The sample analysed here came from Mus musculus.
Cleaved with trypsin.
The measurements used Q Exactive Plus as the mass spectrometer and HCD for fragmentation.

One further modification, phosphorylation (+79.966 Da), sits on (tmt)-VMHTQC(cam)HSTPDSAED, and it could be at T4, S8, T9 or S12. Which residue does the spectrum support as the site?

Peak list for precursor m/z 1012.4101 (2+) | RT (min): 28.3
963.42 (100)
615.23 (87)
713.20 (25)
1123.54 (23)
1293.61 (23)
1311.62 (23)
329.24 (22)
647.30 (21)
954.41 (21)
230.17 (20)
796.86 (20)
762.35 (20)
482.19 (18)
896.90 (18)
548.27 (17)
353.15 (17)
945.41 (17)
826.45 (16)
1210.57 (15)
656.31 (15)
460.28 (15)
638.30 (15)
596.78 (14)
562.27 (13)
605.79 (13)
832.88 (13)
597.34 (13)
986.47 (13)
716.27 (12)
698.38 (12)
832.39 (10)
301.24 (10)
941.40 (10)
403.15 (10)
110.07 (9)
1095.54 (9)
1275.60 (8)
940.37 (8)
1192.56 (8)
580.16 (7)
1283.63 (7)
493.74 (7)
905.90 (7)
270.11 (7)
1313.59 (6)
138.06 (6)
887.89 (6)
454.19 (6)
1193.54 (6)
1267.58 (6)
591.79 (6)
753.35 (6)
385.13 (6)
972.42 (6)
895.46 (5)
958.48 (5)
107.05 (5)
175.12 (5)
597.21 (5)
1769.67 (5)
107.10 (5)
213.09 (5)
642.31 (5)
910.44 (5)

The ion evidence from y6 at 713.20, b11²⁺ at 762.35 and b9 at 1311.62 matches a modified S12 and not a modification on T9. The fragment evidence, y6 at 713.20, b11²⁺ at 762.35 and b9 at 1311.62, agrees with S12 but not with S8. Take y6 at 713.20, b7 at 1123.54 and b9 at 1311.62: this evidence fits S12 and not T4. The site of modification is S12; the peptide is (tmt)-VMHTQC(cam)HSTPDS(ph)AED.

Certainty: 99%
Fragment assignments:
immonium H	110.07
internal-PD	213.09
whole tag	230.17
a1	301.24
b1	329.24
y4-H3PO4	403.15
b2	460.28
b7²⁺	562.27
internal-PDS(ph)AE	580.16
b8-H2O²⁺	596.78
b3	597.34
b8²⁺	605.79
y6-H3PO4	615.23
b9-H2O²⁺	647.30
b9²⁺	656.31
b4	698.38
y6	713.20
y7-H3PO4	716.27
b11-H2O²⁺	753.35
b11²⁺	762.35
b12-H3PO4²⁺	796.86
b5	826.45
b14-H3PO4²⁺	896.90
y9-H3PO4	940.37
a6	958.48
precursor-H3PO4²⁺	963.42
b6	986.47
a7	1095.54
b7	1123.54
b8-H2O	1192.56
b8-NH3	1193.54
b8	1210.57
b9-H2O	1293.61
b9	1311.62